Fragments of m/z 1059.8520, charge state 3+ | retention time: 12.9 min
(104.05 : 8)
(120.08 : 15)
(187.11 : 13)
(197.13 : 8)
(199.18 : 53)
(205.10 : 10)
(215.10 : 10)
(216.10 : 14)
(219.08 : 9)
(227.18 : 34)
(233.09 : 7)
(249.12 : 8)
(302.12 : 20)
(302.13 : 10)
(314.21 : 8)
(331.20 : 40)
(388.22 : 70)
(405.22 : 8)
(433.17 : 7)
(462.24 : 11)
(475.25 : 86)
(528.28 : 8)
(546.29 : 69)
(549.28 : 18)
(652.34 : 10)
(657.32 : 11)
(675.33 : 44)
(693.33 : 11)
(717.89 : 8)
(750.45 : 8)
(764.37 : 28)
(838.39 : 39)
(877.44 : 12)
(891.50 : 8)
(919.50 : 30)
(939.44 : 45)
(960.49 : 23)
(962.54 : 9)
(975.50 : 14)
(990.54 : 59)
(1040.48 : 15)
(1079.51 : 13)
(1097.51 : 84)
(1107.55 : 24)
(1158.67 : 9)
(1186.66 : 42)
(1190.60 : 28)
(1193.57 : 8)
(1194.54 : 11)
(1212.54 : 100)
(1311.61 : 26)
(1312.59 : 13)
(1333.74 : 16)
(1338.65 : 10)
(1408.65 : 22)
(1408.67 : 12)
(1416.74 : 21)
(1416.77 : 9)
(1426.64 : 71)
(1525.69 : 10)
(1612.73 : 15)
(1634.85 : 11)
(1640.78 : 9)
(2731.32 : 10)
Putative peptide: LLSQSGPVHAPVFTMSVDVDGTTYEASGPSK (confidence 0.99)
Formula: C139H217N35O48S
Calculated mass: 3176.5336 Da
Error: +0.2 ppm
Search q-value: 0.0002
Precursor neutral mass: 3176.534 Da
Order taken from the database: Q4-H9, P11-V12, F13-T14, P29-K31
Peaks accounted for: {"331.20": "y3", "388.22": "y4", "475.25": "y5", "546.29": "y6", "675.33": "y7", "838.39": "y8", "939.44": "y9", "1040.48": "y10", "1097.51": "y11", "1212.54": "y12", "1311.61": "y13", "1426.64": "y14", "1525.69": "y15", "1612.73": "y16", "227.18": "b2", "314.21": "b3", "919.50": "b9", "990.54": "b10", "1186.66": "b12", "717.89": "b14^2+", "528.28": "y6-H2O", "657.32": "y7-H2O", "1079.51": "y11-H2O", "1194.54": "y12-H2O", "1416.77": "b14-H2O", "199.18": "a2", "891.50": "a9", "962.54": "a10", "1158.67": "a12", "187.11": "internal SV", "197.13": "internal PV", "205.10": "internal TM-CO", "215.10": "internal VD", "216.10": "internal SQ", "219.08": "internal MS", "233.09": "internal TM", "249.12": "internal FT", "405.22": "internal PVHA", "433.17": "internal MSVD", "104.05": "M immonium", "120.08": "F immonium"}

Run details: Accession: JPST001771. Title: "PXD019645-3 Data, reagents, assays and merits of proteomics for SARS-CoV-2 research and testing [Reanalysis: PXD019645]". Conditions of this sample: material: cells. Proteolytic enzyme: trypsin. Spectra from Orbitrap Fusion Lumos.